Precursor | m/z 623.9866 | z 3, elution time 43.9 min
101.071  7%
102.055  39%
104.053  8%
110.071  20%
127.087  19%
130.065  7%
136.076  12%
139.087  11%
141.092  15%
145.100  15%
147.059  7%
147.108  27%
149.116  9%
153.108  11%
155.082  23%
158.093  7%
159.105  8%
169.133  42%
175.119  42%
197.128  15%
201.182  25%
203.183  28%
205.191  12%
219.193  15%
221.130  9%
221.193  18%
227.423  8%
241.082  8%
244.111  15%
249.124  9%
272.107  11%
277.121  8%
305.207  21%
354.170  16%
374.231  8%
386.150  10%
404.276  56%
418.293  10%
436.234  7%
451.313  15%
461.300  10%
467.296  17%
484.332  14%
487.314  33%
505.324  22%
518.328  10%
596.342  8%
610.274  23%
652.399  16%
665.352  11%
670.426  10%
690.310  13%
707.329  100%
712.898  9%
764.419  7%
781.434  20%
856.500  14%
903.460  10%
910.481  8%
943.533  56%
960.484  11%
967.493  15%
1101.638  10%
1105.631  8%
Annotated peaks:
- E immonium, 102.055
- y1-NH3, 158.093
- y1, 175.119
- y5++, 354.170
- PC(pam)N internal, 386.150
- b1, 404.276
- y3, 436.234
- b2-H2O, 487.314
- b2, 505.324
- y4, 610.274
- b3, 652.399
- y5-NH3, 690.310
- y5, 707.329
- b4, 781.434
- y7, 903.460
- b5, 910.481
- y8, 960.484
- b6, 967.493
Top candidate: (itraq8)-VTFEEGPVPC(pam)NFR
Certainty: 90%
Competing matches: none
Modified residues: an iTRAQ 8-plex tag on the N-terminus and propionamide on C10 | Formula: C77[13C]7H128N21[15N]O24S | Theoretical neutral mass: 1868.9398 Da | Mass error: -1.0 ppm | Matched intensity: 40% | Bond coverage: 10 of 12 | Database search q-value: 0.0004 | Neutral mass: 1868.938 Da | Order taken from the database: P7-V8, N11-F12

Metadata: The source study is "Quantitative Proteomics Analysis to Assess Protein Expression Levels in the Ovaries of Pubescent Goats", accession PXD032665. The sample was obtained from Capra hircus. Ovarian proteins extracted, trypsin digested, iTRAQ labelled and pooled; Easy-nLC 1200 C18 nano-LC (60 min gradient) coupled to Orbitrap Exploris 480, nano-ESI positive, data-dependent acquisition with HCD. Sample details: strain: Anhui white goat; material: ovary; itraq mix: prepubertal and pubertal ovaries. Digestion enzyme: trypsin.